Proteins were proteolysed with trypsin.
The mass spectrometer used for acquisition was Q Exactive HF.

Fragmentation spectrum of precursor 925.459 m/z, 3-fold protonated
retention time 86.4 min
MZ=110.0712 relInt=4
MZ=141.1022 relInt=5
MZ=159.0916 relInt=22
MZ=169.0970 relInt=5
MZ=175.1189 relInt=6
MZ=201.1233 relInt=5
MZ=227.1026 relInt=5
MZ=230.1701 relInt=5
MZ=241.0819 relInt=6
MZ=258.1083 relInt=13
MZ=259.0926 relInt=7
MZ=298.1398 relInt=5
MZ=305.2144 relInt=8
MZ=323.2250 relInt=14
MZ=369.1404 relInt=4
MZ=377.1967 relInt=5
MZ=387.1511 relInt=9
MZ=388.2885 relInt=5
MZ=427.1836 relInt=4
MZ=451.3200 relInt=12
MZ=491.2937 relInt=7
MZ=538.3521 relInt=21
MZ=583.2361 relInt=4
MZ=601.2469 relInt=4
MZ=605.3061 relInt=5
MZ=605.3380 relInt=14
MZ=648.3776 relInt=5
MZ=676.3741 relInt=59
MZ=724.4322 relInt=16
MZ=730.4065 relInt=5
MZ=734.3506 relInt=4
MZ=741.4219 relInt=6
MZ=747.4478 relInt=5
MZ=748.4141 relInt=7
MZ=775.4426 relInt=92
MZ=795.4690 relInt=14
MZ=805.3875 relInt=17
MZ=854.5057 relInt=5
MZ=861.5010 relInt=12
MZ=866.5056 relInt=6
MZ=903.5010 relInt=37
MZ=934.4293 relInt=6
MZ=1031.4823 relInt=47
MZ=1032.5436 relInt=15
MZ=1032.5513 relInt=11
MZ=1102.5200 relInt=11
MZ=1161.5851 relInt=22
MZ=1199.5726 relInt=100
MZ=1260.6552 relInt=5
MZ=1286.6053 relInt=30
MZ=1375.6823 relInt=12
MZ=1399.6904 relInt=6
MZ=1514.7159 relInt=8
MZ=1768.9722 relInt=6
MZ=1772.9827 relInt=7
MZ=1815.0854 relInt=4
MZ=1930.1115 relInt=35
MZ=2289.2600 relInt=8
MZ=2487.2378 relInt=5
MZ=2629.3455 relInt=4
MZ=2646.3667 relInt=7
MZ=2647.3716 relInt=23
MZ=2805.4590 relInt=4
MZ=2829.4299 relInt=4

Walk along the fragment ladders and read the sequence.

For the precursor at m/z 925.459 in charge state 3+, the neutral mass is 2773.355 Da.

Starting from water plus a proton (19.018), the y series reads from the C-terminus:
y1 175.1189: +156.1011 = R
y3 377.1967: +202.0778 = a gap (could be A + M, or D + S, or T + T, in either order)
y5 605.3061: +228.1094 = a gap (could be D + L/I, or E + V, or M + P, in either order)
y6 734.3506: +129.0445 = E
y7 805.3875: +71.0369 = A
y8 934.4293: +129.0418 = E
y9 1031.4823: +97.0530 = P
y10 1102.5200: +71.0377 = A
y11 1199.5726: +97.0526 = P
y12 1286.6053: +87.0327 = S
y13 1399.6904: +113.0851 = L/I
y14 1514.7159: +115.0255 = D
Last y -> MH+ (whole peptide): 1259.65 = residues left unassigned

The b ions, taken from the N-terminus, build up from a proton (1.007):
b1 491.2937: +490.2864 = W with the terminal +304.21
b2 605.3380: +114.0443 = N
b3 676.3741: +71.0361 = A
b4 775.4426: +99.0685 = V
b5 903.5010: +128.0584 = Q
b6 1032.5436: +129.0426 = E
b7 1161.5851: +129.0415 = E
b8 1260.6552: +99.0701 = V
b9 1375.6823: +115.0271 = D

Result: [TMTpro]-WNAVQEEVDLSPAPEAE[228.1094 Da][202.0778 Da]R, incomplete where a mass is shown. L is written for L/I.

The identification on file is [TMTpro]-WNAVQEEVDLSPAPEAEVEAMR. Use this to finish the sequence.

- VE: calculated 228.111, observed 228.1094
- AM: calculated 202.078, observed 202.0778
Whole peptide: calculated 2773.355 Da, measured 2773.355.

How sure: very high
Fragment ions: 175.1189 -> y(1); 377.1967 -> y(3); 605.3061 -> y(5); 734.3506 -> y(6); 805.3875 -> y(7); 934.4293 -> y(8); 1031.4823 -> y(9); 1102.5200 -> y(10); 1199.5726 -> y(11); 1286.6053 -> y(12); 1399.6904 -> y(13); 1514.7159 -> y(14); 491.2937 -> b(1); 605.3380 -> b(2); 676.3741 -> b(3); 775.4426 -> b(4); 903.5010 -> b(5); 1032.5436 -> b(6); 1161.5851 -> b(7); 1260.6552 -> b(8); 1375.6823 -> b(9); 648.3776 -> a(3); 747.4478 -> a(4); 141.1022 -> PA-CO internal; 169.0970 -> PA internal; 201.1233 -> LS internal; 227.1026 -> PE internal; 241.0819 -> EE-H2O internal; 258.1083 -> QE internal; 259.0926 -> EE internal; 298.1398 -> APE internal; 369.1404 -> QEE-H2O internal; 387.1511 -> QEE internal; 427.1836 -> PEAE internal; 159.0916 -> Imm-W; 305.2144 -> intact tag